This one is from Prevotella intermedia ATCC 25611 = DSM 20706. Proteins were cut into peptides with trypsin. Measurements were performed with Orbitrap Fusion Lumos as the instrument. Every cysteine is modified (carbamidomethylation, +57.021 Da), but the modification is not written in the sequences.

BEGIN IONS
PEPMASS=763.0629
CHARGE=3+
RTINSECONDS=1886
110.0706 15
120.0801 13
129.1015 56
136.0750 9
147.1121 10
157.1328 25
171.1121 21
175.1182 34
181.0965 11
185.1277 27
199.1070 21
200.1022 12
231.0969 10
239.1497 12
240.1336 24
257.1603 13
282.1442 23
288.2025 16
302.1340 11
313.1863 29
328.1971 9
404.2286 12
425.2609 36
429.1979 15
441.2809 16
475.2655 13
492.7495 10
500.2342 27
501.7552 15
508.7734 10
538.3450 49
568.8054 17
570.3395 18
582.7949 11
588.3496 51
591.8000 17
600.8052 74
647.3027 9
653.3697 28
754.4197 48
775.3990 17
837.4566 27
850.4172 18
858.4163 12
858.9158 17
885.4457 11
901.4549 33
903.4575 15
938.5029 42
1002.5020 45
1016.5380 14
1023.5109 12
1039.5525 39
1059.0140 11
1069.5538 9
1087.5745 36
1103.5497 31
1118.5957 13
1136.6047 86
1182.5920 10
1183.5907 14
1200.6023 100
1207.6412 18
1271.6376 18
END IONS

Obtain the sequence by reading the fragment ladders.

A precursor at m/z 763.0629 with charge 3+ means a neutral mass of 2286.167 Da.

The y ions, taken from the C-terminus, build up from water plus a proton (19.018):
y1 175.1182: +156.1004 = R
y2 288.2025: +113.0843 = L/I
y3 425.2609: +137.0584 = H
y4 538.3450: +113.0841 = L/I
y5 653.3697: +115.0247 = D
y6 754.4197: +101.0500 = T
y7 901.4549: +147.0352 = M(+15.99)
y8 1002.5020: +101.0471 = T
y9 1103.5497: +101.0477 = T
y10 1200.6023: +97.0526 = P
y11 1271.6376: +71.0353 = A
Last y ion to MH+: 1015.54 = a gap (residues unknown)

b series from the N-terminal end, starting value H+ (1.007):
b2 185.1277: +184.1204 = a gap that may be A + L/I (this step gives no order)
b3 313.1863: +128.0586 = Q
b4 441.2809: +128.0946 = K
b5 588.3496: +147.0687 = F
b(n) 1016.5380: +428.1884 = a gap (residues unknown)
b(n) 1087.5745: +71.0365 = A

Together the steps give [184.1204]QKF[428.1884]APTTM[+15.9949]TDLHLR, with each open stretch written as its mass. Read L as L or I.

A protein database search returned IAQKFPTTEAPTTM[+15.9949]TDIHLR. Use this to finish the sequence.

Gap 184.1204 -> IA (184.121)
Gap 428.1884 -> PTTE (428.191)
Calculated mass 2286.168 Da; observed 2286.167 Da.

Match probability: 0.99
Assignments: y1 +R at 175.1182 | y2 +L at 288.2025 | y3 +H at 425.2609 | y4 +I at 538.3450 | y5 +D at 653.3697 | y6 +T at 754.4197 | y7 +M[+15.9949] at 901.4549 | y8 +T at 1002.5020 | y8++ at 501.7552 | y9 +T at 1103.5497 | y10 +P at 1200.6023 | y10++ at 600.8052 | y11 +A at 1271.6376 | y15++ at 850.4172 | b2 +IA at 185.1277 | b3 +Q at 313.1863 | b4 +K at 441.2809 | b5 +F at 588.3496 | b9 at 1016.5380 | b9++ at 508.7734 | b10 +A at 1087.5745 | y7-CH4SO at 837.4566 | y8-CH4SO at 938.5029 | y8-H2O++ at 492.7495 | y9-CH4SO at 1039.5525 | y10-CH4SO at 1136.6047 | y10-H2O at 1182.5920 | y10-CH4SO++ at 568.8054 | y10-H2O++ at 591.8000 | y11-CH4SO at 1207.6412 | b5-H2O at 570.3395 | a2 at 157.1328 | int PT-CO at 171.1121 | int PT-H2O at 181.0965 | int PT at 199.1070 | int AQ at 200.1022 | int TE at 231.0969 | int QK at 257.1603 | int TEA at 302.1340 | int AQK at 328.1971 | int QKF at 404.2286 | int PTTE at 429.1979 | int AQKF at 475.2655 | int PTTEA at 500.2342 | Imm-H at 110.0706 | Imm-F at 120.0801 | y10-H2O iso1 at 1183.5907